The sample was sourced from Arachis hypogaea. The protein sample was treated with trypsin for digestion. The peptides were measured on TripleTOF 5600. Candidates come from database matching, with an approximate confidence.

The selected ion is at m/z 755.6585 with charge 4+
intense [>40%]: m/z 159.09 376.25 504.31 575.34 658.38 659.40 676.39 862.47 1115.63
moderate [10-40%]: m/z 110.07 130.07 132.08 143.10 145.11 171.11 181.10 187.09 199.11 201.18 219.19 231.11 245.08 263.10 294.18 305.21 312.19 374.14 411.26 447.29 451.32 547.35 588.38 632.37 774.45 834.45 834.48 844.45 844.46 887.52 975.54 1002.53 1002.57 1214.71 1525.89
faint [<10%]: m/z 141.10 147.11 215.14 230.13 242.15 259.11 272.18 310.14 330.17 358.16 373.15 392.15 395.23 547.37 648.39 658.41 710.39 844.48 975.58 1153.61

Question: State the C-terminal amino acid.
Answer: K = lysine.

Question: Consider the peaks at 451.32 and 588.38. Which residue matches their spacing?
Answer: The two peaks differ by 137.06; this matches histidine (H), residue mass 137.06.

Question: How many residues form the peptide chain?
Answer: The peptide is 22 residues long.

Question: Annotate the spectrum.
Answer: y1 +K[+304.2054] at 451.32 | y2 +H at 588.38 | y3 +A at 659.40 | y4 +D at 774.45 | y5 +L at 887.52 | y7 +LD at 1115.63 | y8 +V at 1214.71 | y11 +PTL at 1525.89 | b1 +[+304.2054]-A at 376.25 | b2 +A at 447.29 | b3 +G at 504.31 | b4 +A at 575.34 | b5 +T at 676.39 | b6 +W at 862.47 | b7 +I at 975.54 | b5-H2O at 658.38 | b6-H2O at 844.46 | a4 at 547.35 | TL internal at 215.14 | FD internal at 263.10 | PTL-H2O internal at 294.18 | PTL internal at 312.19 | PTLV internal at 411.26 | Imm-H at 110.07 | Imm-W at 159.09 | whole tag at 305.21

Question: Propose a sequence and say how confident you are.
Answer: {"[+304.2054]-AAGATWIQFDEPTLVLDLDAHK[+304.2054]": "99%"}

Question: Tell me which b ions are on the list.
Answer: b1, b2, b3, b4, b5, b6 and b7.